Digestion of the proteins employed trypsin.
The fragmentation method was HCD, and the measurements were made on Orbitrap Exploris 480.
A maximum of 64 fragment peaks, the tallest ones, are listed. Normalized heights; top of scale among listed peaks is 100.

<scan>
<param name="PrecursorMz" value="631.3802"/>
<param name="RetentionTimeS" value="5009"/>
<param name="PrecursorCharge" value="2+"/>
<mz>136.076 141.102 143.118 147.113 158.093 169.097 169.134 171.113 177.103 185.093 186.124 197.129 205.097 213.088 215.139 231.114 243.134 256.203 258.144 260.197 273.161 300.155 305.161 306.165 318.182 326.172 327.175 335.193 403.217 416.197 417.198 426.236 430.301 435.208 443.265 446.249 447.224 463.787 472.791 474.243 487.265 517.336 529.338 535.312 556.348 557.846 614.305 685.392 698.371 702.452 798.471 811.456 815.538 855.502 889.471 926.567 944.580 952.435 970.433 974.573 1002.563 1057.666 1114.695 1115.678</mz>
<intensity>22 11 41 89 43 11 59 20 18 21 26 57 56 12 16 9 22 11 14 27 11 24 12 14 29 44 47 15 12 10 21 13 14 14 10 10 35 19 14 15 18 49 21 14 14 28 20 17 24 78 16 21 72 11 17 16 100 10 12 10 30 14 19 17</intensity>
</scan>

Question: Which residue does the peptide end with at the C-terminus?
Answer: Lysine, K.

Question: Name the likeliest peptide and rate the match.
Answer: FGIEIK(cam)SGLIK
Assignment confidence: very likely, 90%

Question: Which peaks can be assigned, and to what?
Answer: internal-GI-CO at 143.118, y1 at 147.113, internal-GI at 171.113, a2 at 177.103, b2 at 205.097, internal-IE-CO at 215.139, internal-IE at 243.134, internal-SGL at 258.144, y2 at 260.197, internal-GIE at 300.155, b3 at 318.182, y4 at 430.301, internal-IK(cam)SG at 443.265, b4 at 447.224, y8-H2O²⁺ at 463.787, y8²⁺ at 472.791, y5 at 517.336, y9²⁺ at 529.338, y10²⁺ at 557.846, y6 at 702.452, y7 at 815.538, b8 at 889.471, y8-H2O at 926.567, y8 at 944.580, a9 at 974.573, b9 at 1002.563, y9 at 1057.666, y10 at 1114.695

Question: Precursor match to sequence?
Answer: The computed m/z is 631.3794; the error is therefore +1.3 ppm.

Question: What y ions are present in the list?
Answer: y1, y2, y4, y5, y6, y7, y8, y9 and y10.

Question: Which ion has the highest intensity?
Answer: m/z 944.580 corresponds to y8, i.e. the last 8 residues (EIKSGLIK), charge 1+.

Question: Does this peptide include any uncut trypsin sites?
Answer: None.